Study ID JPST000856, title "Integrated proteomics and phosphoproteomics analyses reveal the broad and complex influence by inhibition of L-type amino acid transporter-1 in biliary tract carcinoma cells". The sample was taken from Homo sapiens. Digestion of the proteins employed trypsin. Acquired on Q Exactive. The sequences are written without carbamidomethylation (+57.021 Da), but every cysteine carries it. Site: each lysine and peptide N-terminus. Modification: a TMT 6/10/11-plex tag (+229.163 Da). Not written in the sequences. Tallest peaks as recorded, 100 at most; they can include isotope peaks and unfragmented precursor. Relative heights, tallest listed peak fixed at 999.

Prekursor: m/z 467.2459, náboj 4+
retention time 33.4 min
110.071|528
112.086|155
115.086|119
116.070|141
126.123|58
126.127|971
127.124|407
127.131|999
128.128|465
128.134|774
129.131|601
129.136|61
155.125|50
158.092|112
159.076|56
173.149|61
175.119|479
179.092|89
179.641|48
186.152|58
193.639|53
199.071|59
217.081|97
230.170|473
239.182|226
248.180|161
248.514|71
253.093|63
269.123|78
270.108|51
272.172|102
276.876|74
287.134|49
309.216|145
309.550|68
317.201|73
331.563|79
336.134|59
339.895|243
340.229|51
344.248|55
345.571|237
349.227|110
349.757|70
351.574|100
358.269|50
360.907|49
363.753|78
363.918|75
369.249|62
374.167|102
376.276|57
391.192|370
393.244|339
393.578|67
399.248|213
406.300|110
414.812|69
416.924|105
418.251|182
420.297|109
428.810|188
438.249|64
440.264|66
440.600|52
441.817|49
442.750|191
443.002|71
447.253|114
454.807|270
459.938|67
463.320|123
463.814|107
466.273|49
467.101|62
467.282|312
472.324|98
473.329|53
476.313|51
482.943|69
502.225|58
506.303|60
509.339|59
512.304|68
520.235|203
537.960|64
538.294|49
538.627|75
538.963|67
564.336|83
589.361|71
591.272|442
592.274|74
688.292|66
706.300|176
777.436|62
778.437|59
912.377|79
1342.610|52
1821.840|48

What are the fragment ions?
y1 (175.119), y3 (391.192), y4 (520.235), y5 (591.272), y6 (706.300), b1^2 (193.639), b3^2 (428.810), b4^2 (512.304), y1-NH3 (158.092), y2-NH3 (287.134), y3-NH3 (374.167), y4-H2O (502.225), y6-H2O (688.292), y8-H3PO4 (912.377), b2-NH3^2 (363.753), b3-NH3^2 (420.297), b4-H3PO4^2 (463.320), b6-H3PO4^2 (589.361), precursor-H3PO4^4 (442.750), imm(H) (110.071), imm(R-NH3) (112.086), whole tag (230.170), reporter (126.123), reporter (126.127), reporter (127.124), reporter (127.131), reporter (128.128), reporter (128.134), reporter (129.131), reporter (129.136), precursor-H3PO4^4+i (443.002), y5+i (592.274)

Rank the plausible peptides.
RKLS[+79.9663]HDAESER - 0.99

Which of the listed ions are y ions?
y1, y3, y4, y5 and y6.

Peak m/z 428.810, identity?
At m/z 428.810 the ion is b3^2, which denotes the first 3 residues (RKL), charge 2+.

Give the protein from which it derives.
Ras-responsive element-binding protein 1 (RREB1, Q92766), residues 172 to 182.

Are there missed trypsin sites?
Missed cleavage count: 2; located after R1 and K2.